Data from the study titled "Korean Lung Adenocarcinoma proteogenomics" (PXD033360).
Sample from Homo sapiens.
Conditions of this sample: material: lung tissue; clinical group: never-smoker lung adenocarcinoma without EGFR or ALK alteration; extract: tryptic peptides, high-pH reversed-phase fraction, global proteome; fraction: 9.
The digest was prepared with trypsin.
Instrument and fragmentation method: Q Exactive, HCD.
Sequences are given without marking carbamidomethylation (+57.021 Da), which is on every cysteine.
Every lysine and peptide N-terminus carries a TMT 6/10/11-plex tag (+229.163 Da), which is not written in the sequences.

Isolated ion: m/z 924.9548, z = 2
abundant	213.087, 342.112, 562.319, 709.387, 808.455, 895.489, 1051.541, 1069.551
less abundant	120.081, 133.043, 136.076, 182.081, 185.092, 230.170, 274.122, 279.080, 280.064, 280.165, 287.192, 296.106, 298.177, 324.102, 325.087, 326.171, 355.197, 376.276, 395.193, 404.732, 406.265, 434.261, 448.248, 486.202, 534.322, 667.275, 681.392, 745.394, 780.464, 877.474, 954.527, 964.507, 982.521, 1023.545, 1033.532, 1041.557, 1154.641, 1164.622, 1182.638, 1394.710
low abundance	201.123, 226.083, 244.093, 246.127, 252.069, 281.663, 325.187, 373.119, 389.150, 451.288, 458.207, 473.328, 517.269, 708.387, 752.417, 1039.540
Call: GFQFVSSSLPDICY (99%)
Elemental formula: C82[13C]4H126N17[15N]O25S; Monoisotopic mass: 1847.8967 Da; Precursor mass error: -0.9 ppm; Share of listed intensity explained: 84%; Cleavages seen: 12 of 13; Source protein: CCHC-type zinc finger nucleic acid binding protein (CNBP, P62633); Position in protein: 42-55; Organism: Homo sapiens
Fragment matches: y1 182.08; y2 342.11; y5 667.28; b1 287.19; b2 434.26; b3 562.32; b4 709.39; b5 808.46; b6 895.49; b7 982.52; b8 1069.55; b9 1182.64; b11 1394.71; y2-H2O 324.10; b6-H2O 877.47; b7-H2O 964.51; b8-H2O 1051.54; b9-H2O 1164.62; a2 406.27; a3 534.32; a4 681.39; a5 780.46; a7 954.53; a8 1041.56; a9 1154.64; internal PD-CO 185.09; internal SL 201.12; internal PD 213.09; internal IC-CO 246.13; internal IC 274.12; internal SLP-H2O 280.17; internal SLP 298.18; internal LPD 326.17; internal DIC 389.15; internal PDIC 486.20; F immonium 120.08; C(cam) immonium 133.04; Y immonium 136.08; intact tag 230.17